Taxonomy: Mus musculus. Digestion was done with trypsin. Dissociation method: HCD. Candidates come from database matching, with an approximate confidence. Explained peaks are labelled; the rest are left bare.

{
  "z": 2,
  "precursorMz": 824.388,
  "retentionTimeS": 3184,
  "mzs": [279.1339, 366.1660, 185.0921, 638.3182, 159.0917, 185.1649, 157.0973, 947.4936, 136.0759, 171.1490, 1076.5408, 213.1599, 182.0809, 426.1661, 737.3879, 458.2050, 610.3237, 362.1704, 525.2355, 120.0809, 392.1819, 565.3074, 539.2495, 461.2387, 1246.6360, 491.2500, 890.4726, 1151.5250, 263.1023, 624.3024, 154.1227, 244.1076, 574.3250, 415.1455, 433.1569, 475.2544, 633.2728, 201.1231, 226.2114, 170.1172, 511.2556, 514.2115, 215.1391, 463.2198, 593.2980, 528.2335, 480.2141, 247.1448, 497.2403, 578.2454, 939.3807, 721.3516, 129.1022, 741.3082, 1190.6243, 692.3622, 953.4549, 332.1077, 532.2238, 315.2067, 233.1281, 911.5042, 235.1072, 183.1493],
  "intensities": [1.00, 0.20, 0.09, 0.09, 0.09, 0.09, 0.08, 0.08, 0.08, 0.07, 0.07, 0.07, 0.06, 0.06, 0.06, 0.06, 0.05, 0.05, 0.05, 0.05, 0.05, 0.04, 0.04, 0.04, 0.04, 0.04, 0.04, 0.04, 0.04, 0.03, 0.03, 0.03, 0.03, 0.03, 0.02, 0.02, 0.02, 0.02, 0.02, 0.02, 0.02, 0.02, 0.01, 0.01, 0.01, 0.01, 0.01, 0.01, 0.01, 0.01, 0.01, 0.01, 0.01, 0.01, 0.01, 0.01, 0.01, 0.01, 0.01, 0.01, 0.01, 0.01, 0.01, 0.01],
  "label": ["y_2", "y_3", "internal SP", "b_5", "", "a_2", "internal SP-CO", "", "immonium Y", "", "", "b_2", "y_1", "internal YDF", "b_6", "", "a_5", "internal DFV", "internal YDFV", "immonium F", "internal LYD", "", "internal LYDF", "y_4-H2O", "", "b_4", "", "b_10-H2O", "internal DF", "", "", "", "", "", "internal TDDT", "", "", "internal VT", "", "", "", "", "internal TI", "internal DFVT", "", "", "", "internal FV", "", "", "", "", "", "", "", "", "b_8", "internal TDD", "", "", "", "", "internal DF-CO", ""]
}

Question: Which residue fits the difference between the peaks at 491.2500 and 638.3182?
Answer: For a gap of 147.0682, the match is phenylalanine (F), with residue mass 147.0684.

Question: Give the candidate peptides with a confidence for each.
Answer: VLYDFVTDDTISPY
Confidence: probable, 90%
Alternative assignments: none

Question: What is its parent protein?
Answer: Sphingolipid delta(4)-desaturase DES1 (Degs1, O09005), residues 296 to 309.

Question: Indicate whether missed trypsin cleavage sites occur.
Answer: Count: 0.

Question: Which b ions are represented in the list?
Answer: b2, b4, b5, b6 and b8.